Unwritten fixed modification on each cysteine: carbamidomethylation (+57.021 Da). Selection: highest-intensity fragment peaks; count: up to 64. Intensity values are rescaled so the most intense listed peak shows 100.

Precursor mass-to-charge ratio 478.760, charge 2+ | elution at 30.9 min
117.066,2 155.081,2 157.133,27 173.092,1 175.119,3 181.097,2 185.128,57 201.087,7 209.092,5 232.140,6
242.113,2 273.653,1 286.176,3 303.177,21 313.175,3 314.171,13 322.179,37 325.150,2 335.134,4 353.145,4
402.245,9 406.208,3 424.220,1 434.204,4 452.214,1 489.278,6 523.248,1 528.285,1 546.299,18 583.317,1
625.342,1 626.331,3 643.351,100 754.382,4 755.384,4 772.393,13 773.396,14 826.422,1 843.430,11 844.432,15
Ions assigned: 175.119 y1, 232.140 y2, 303.177 y3, 402.245 y4, 489.278 y5, 546.299 y6, 273.653 y6 2+, 643.351 y7, 322.179 y7 2+, 772.393 y8, 843.430 y9, 185.128 b2, 314.171 b3, 528.285 y6-H2O, 625.342 y7-H2O, 313.175 y7-H2O 2+, 754.382 y8-H2O, 157.133 a2, 286.176 a3, 155.081 internal-PG, 173.092 internal-AE-CO, 201.087 internal-AE, 242.113 internal-PGS
What it could be:
1) IAEPGSVAGR (high, 99%)
Monoisotopic mass: 955.5087 Da
Explained intensity: 83%
From protein: Sedoheptulokinase (SHPK, Q9UHJ6)
Protein positions: 230-239
Species: Homo sapiens
Observed mass: 955.505 Da

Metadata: The sample was prepared from Homo sapiens. Fragmentation method: HCD.